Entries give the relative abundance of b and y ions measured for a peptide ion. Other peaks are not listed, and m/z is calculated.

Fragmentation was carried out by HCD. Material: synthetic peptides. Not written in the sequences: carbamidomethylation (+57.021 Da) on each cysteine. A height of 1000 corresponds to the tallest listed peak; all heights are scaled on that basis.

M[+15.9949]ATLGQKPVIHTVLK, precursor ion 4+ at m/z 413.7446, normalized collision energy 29
```text
147.113=641 "y1"
219.080=152 "b2"
260.197=380 "y2"
299.190=130 "y5^2"
302.864=152 "y8^3"
320.127=54 "b3"
345.562=43 "y9^3"
355.732=54 "y6^2"
359.265=120 "y3"
407.256=815 "y11^3"
444.950=228 "y12^3"
453.792=1000 "y8^2"
460.313=478 "y4"
478.633=130 "y13^3"
502.312=98 "y14^3"
528.299=120 "b10^2"
596.829=33 "b11^2"
597.372=370 "y5"
610.380=380 "y11^2"
666.922=152 "y12^2"
710.456=315 "y6"
809.524=152 "y7"
906.577=250 "y8"
942.508=33 "b9"
```

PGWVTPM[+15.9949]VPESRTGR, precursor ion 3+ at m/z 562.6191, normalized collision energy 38
```text
155.081=827 "b2"
175.119=577 "y1"
232.140=77 "y2"
288.664=327 "y5^2"
333.188=135 "y3"
341.161=1000 "b3"
401.712=442 "y7^2"
440.229=212 "b4"
451.246=231 "y8^2"
573.290=635 "y10^2"
576.321=250 "y5"
623.814=327 "y11^2"
673.348=269 "y12^2"
705.364=96 "y6"
766.388=135 "y13^2"
794.899=96 "y14^2"
802.417=615 "y7"
901.485=96 "y8"
```

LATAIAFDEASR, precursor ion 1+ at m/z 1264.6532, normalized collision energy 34
```text
175.119=310 "y1"
185.128=60 "b2"
262.151=60 "y2"
286.176=160 "b3"
333.188=300 "y3"
357.213=330 "b4"
462.231=1000 "y4"
470.297=100 "b5"
541.334=80 "b6"
577.258=80 "y5"
688.403=20 "b7"
724.326=60 "y6"
795.363=80 "y7"
803.430=20 "b8"
908.447=40 "y8"
932.472=20 "b9"
979.484=40 "y9"
1080.532=20 "y10"
```

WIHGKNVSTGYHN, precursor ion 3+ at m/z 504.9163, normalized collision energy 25
```text
133.061=102 "y1"
270.120=61 "y2"
300.171=122 "b2"
368.698=41 "b6^2"
418.232=184 "b7^2"
437.230=122 "b3"
461.748=102 "b8^2"
490.204=102 "y4"
494.251=20 "b4"
512.272=41 "b9^2"
538.760=184 "y10^2"
591.252=204 "y5"
607.289=1000 "y11^2"
622.346=41 "b5"
663.831=102 "y12^2"
678.284=265 "y6"
690.844=61 "b12^2"
777.353=20 "y7"
```

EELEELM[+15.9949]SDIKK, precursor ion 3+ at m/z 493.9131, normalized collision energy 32
```text
147.113=736 "y1"
194.650=42 "y3^2"
259.092=653 "b2"
275.208=472 "y2"
295.679=97 "y5^2"
369.197=347 "y6^2"
372.177=375 "b3"
388.292=431 "y3"
425.739=569 "y7^2"
490.260=431 "y8^2"
503.319=208 "y4"
554.781=597 "y9^2"
590.351=1000 "y5"
611.323=472 "y10^2"
630.262=56 "b5"
675.845=28 "y11^2"
737.386=639 "y6"
743.346=42 "b6"
850.470=333 "y7"
979.513=278 "y8"
1108.555=83 "y9"
```

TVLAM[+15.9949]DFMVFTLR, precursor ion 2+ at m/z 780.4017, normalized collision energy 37
```text
175.119=200 "y1"
201.123=1000 "b2"
288.203=80 "y2"
314.207=340 "b3"
385.245=80 "b4"
389.251=130 "y3"
536.319=220 "y4"
635.388=250 "y5"
766.428=60 "y6"
913.496=80 "y7"
1028.523=80 "y8"
1175.559=140 "y9"
1246.596=140 "y10"
1359.680=70 "y11"
```

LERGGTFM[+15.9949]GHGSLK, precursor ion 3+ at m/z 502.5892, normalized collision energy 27
```text
147.113=619 "y1"
260.197=95 "y2"
271.158=143 "y5^2"
299.669=143 "y6^2"
347.229=48 "y3"
373.187=333 "y7^2"
381.201=143 "b7^2"
404.250=381 "y4"
446.721=190 "y8^2"
454.718=95 "b8^2"
483.229=95 "b9^2"
497.245=571 "y9^2"
513.278=48 "b5"
541.309=238 "y5"
551.759=190 "b10^2"
580.269=238 "b11^2"
598.331=1000 "y6"
614.326=571 "b6"
623.785=714 "b12^2"
632.317=95 "y12^2"
680.327=667 "b13^2"
696.838=190 "y13^2"
745.366=333 "y7"
761.394=619 "b7"
908.429=48 "b8"
965.451=143 "b9"
```

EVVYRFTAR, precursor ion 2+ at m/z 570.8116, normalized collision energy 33
```text
175.119=780 "y1"
229.118=530 "b2"
246.156=80 "y2"
325.690=50 "y5^2"
328.187=120 "b3"
347.204=110 "y3"
407.222=70 "y6^2"
448.237=80 "b7^2"
456.756=140 "y7^2"
494.272=370 "y4"
506.290=640 "y8^2"
647.351=110 "b5"
794.420=40 "b6"
813.437=50 "y6"
895.467=1000 "b7"
912.505=50 "y7"
966.504=300 "b8"
```

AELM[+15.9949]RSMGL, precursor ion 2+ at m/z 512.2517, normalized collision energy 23
```text
132.102=868 "y1"
189.123=604 "y2"
201.087=717 "b2"
314.171=132 "b3"
320.164=94 "y3"
352.673=57 "b6^2"
412.212=1000 "y7^2"
418.194=76 "b7^2"
476.733=132 "y8^2"
563.297=208 "y5"
617.308=94 "b5"
704.340=151 "b6"
710.332=472 "y6"
823.416=962 "y7"
835.380=717 "b7"
```

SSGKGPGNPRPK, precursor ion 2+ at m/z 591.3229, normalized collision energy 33
```text
244.166=80 "y2"
360.188=120 "b4"
411.733=50 "y8^2"
417.209=160 "b5"
469.744=60 "b10^2"
475.780=120 "y9^2"
497.319=250 "y4"
504.291=210 "y10^2"
611.362=60 "y5"
685.326=50 "b8"
765.437=430 "y7"
822.458=1000 "y8"
938.480=60 "b10"
```

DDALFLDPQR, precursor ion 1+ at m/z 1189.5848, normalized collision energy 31
```text
175.119=80 "y1"
302.098=30 "b3"
400.230=1000 "y3"
415.182=40 "b4"
562.251=10 "b5"
959.531=180 "y8"
1074.558=70 "y9"
```